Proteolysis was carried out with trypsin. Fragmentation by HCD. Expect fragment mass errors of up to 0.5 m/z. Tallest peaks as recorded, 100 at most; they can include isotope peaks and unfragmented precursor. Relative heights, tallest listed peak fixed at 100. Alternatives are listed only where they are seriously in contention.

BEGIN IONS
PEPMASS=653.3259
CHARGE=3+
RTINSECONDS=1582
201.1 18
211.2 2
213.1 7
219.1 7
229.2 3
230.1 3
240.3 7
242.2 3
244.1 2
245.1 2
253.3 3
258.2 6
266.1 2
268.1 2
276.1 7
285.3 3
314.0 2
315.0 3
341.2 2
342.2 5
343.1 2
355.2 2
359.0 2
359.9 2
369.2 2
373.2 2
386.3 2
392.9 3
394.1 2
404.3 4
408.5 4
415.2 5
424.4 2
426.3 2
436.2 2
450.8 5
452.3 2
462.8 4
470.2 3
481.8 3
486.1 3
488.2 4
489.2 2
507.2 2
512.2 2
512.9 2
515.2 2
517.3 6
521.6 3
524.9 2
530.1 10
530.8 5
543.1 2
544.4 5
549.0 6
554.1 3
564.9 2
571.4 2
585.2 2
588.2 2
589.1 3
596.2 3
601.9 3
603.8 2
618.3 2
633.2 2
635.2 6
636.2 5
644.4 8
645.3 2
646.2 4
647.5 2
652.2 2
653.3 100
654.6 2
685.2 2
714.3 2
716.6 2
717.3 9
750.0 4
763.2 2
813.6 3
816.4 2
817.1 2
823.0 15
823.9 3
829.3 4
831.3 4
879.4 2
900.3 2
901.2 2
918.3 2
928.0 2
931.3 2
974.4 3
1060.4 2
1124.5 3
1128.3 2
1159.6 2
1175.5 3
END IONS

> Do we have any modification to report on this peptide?
No, there is none to report.

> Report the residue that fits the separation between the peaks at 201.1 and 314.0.
Gap: 112.9 | Match: leucine or isoleucine (L/I) | Residue mass: 113.1

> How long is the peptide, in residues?
Its length is 17 residues.

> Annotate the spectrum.
b2 = 201.1, y2 = 276.1, b3 = 314.0, y3 = 404.3, y4 = 517.3, y9++ = 530.8, y14+++ = 549.0, y10++ = 588.2, y5 = 646.2, y6 = 717.3, y7 = 816.4, y14++ = 823.0, y15++ = 879.4, y8 = 931.3, y9 = 1060.4, y10 = 1175.5

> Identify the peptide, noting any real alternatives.
EALPDEKDEDVAEIKEK, probability 0.99

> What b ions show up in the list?
b2 and b3.

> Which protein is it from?
Teichuronic acid biosynthesis protein TuaF (tuaF, O32269), residues 77 to 93.